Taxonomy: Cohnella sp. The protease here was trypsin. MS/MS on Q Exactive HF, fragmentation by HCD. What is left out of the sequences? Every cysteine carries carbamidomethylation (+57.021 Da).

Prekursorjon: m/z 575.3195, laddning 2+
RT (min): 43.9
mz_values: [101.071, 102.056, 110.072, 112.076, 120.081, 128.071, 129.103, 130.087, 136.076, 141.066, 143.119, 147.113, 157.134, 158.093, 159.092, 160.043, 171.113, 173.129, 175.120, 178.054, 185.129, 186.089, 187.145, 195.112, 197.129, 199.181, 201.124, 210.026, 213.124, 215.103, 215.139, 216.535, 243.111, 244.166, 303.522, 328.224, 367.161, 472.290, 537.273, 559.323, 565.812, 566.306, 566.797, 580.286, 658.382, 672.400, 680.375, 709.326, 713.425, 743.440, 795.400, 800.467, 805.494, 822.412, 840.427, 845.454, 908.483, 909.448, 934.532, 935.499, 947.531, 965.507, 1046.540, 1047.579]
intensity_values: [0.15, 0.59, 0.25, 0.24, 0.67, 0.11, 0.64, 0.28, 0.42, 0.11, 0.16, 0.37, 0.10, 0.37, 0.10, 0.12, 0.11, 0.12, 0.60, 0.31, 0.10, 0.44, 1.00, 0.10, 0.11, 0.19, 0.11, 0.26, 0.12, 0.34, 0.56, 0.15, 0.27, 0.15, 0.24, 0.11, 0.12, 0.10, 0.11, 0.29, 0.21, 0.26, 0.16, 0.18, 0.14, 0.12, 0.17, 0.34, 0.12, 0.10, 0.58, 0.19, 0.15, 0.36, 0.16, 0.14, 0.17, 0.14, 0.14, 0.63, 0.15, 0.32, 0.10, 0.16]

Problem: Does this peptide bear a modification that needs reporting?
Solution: No.

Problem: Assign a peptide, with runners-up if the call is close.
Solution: TILLEQNYR, 98%

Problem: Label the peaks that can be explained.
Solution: 101.071 is imm. Q | 102.056 is imm. E | 136.076 is imm. Y | 158.093 is y1-NH3 | 175.120 is y1 | 187.145 is a2 | 197.129 is b2-H2O | 215.139 is b2 | 328.224 is b3 | 580.286 is y4 | 709.326 is y5 | 822.412 is y6 | 935.499 is y7